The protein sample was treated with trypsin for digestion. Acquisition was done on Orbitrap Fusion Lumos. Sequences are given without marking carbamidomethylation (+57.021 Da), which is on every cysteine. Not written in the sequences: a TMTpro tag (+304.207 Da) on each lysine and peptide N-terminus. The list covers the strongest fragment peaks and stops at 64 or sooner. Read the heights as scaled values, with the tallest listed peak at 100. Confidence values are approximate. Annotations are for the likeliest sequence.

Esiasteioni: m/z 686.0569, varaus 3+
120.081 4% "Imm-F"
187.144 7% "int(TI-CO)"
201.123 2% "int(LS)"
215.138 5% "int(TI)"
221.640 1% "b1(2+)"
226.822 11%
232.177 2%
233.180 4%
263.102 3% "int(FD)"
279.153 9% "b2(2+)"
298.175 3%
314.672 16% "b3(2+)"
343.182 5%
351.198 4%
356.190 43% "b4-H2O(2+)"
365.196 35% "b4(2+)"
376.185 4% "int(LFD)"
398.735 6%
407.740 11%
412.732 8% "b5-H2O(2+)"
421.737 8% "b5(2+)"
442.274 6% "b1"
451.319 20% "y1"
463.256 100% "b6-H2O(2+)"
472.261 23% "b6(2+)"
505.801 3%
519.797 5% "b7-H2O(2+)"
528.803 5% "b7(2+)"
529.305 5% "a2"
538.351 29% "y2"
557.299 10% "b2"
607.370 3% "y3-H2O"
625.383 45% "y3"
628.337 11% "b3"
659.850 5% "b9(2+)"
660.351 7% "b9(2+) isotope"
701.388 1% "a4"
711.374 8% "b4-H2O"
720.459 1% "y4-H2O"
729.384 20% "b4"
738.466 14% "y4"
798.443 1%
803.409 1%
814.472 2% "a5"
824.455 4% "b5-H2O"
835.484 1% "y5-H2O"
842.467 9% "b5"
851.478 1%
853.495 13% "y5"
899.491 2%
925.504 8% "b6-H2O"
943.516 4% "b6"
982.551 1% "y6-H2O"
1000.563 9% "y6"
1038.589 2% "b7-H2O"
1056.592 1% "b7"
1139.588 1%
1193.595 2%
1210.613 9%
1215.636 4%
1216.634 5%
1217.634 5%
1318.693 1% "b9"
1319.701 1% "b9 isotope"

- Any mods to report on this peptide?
  Nope.

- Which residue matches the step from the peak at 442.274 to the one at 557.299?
  The match is aspartate (D): gap 115.025, residue mass 115.027.

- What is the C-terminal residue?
  K = lysine.

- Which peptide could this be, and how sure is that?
  HDATITLFDLSSK
Assignment confidence: almost certain, 99%
Not ruled out: none in contention

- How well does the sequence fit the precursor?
  theoretical_mz=686.0572; error=-0.4 ppm.

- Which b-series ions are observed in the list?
  b1, b2, b3, b4, b5, b6, b7 and b9.

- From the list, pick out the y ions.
  y1, y2, y3, y4, y5 and y6.

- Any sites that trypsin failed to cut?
  None present.